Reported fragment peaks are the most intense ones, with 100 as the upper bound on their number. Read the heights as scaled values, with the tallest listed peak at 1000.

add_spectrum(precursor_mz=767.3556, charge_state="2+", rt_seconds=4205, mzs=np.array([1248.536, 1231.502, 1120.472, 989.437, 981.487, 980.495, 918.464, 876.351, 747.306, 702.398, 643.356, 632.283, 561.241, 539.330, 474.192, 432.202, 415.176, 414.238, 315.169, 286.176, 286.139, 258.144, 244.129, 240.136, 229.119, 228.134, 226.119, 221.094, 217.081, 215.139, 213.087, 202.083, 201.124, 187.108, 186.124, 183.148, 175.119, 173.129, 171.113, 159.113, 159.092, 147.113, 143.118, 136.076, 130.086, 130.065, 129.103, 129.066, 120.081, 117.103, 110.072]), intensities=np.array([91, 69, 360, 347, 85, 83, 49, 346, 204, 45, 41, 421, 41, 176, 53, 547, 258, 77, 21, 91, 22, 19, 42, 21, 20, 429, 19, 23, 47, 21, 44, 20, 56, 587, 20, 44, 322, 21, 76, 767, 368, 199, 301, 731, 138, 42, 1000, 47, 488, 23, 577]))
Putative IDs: {"SVVQMIEDAEPC(+57.02)R": "firm"}
Modified residues: carbamidomethylation on C12 | Precursor mass error: +0.2 ppm | Share of listed intensity explained: 50% | Bonds covered: 10 of 12 | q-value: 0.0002 | Neutral mass: 1532.697 Da | Order not shown by the fragments: S1-V2, P11-C12
Peak assignments:
* 175.119 = y1
* 432.202 = y3
* 561.241 = y4
* 632.283 = y5
* 747.306 = y6
* 876.351 = y7
* 989.437 = y8
* 1120.472 = y9
* 1248.536 = y10
* 187.108 = b2
* 286.176 = b3
* 414.238 = b4
* 415.176 = y3-17
* 1231.502 = y10-17
* 159.113 = a2
* 228.134 = VQ internal

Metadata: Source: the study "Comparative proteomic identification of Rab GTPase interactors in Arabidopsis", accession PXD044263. In terms of species, the sample is from Arabidopsis thaliana. Conditions of this sample: strain: Col-0; material: roots; treatment: naphthyl acetic acid; dose: 5 µM; time: 3 days after treatment (17 days growth); medium: 0.3x Murashige and Skoog, 1% sucrose, liquid; extract: anti-GFP co-immunoprecipitation of crosslinked microsomes. Proteolysis: trypsin. Instrument = Q Exactive.